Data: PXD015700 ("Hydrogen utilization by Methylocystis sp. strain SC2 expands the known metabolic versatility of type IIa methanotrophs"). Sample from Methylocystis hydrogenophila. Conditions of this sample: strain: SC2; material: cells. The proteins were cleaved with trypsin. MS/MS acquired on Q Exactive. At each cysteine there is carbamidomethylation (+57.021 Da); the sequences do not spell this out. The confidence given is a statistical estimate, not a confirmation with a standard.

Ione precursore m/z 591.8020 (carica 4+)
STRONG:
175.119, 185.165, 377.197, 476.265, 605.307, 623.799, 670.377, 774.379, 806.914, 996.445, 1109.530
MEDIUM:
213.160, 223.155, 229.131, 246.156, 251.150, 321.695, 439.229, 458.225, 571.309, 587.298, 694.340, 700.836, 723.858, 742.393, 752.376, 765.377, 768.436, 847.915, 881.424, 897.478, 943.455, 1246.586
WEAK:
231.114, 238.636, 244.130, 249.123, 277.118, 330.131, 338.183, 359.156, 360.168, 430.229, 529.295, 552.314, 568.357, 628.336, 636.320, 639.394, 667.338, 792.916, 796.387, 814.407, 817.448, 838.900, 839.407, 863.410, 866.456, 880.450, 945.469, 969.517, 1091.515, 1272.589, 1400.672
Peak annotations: 175.119 -> y1; 246.156 -> y2; 377.197 -> y3; 476.265 -> y4; 238.636 -> y4²⁺; 605.307 -> y5; 752.376 -> y6; 881.424 -> y7; 996.445 -> y8; 1109.530 -> y9; 1246.586 -> y10; 623.799 -> y10²⁺; 723.858 -> y12²⁺; 774.379 -> y13²⁺; 847.915 -> y14²⁺; 213.160 -> b2; 571.309 -> b5; 670.377 -> b6; 817.448 -> b7; 628.336 -> b11²⁺; 742.393 -> b13²⁺; 806.914 -> b14²⁺; 880.450 -> b15²⁺; 587.298 -> b15³⁺; 229.131 -> y2-NH3; 360.168 -> y3-NH3; 863.410 -> y7-H2O; 1091.515 -> y9-H2O; 765.377 -> y13-H2O²⁺; 839.407 -> y14-NH3²⁺; 185.165 -> a2; 223.155 -> IH-CO internal; 231.114 -> VM internal; 244.130 -> KD internal; 249.123 -> FT internal; 251.150 -> IH internal; 277.118 -> EF internal; 330.131 -> DDV internal; 338.183 -> SIH internal; 359.156 -> KDD internal; 439.229 -> TSIH internal; 458.225 -> VKDD internal
ID: IVKDDVFTSIHIDEFEVMAR 99%
Calculated mass: 2363.1831 Da; Precursor error: -1.8 ppm; Cleavages seen: 15 of 19; Protein: DNA-directed RNA polymerase subunit beta (rpoB, A0ABX6EIZ4); Residues: 833-852; Precursor neutral mass: 2363.179 Da; Residues whose order the peaks leave open: I1-V2, K3-D5, S9-I10